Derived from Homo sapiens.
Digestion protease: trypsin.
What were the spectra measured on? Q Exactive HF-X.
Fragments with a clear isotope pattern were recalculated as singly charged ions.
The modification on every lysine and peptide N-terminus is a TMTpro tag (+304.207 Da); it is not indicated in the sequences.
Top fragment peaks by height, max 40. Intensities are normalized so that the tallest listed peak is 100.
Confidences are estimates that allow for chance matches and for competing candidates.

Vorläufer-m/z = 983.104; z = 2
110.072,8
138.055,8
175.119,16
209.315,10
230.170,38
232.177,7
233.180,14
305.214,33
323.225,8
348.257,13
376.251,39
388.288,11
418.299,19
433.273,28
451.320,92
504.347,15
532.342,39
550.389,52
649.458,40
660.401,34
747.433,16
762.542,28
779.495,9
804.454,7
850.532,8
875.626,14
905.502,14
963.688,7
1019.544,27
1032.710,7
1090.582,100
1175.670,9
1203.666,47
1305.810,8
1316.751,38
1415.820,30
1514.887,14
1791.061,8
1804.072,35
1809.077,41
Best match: AGVQSGTNALLVVK
Probability: 0.99
Alternative assignments: none
Modified residues: only the fixed ones | Bonds covered: 13 of 13 | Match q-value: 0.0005 | Protein: RNA polymerase II-associated factor 1 homolog (PAF1, Q8N7H5) | Residues: 339-352
Explained peaks:
110.072,8 (unassigned)
138.055,8 (unassigned)
175.119,16 (unassigned)
209.315,10 (unassigned)
230.170,38 (unassigned)
232.177,7 (unassigned)
233.180,14 (unassigned)
305.214,33 (intact tag)
323.225,8 (unassigned)
348.257,13 (a1)
376.251,39 (b1)
388.288,11 (unassigned)
418.299,19 (unassigned)
433.273,28 (b2)
451.320,92 (y1)
504.347,15 (a3)
532.342,39 (b3)
550.389,52 (y2)
649.458,40 (y3)
660.401,34 (b4)
747.433,16 (b5)
762.542,28 (y4)
779.495,9 (unassigned)
804.454,7 (b6)
850.532,8 (unassigned)
875.626,14 (y5)
905.502,14 (b7)
963.688,7 (unassigned)
1019.544,27 (b8)
1032.710,7 (unassigned)
1090.582,100 (b9)
1175.670,9 (a10)
1203.666,47 (b10)
1305.810,8 (y10)
1316.751,38 (b11)
1415.820,30 (b12)
1514.887,14 (b13)
1791.061,8 (unassigned)
1804.072,35 (unassigned)
1809.077,41 (unassigned)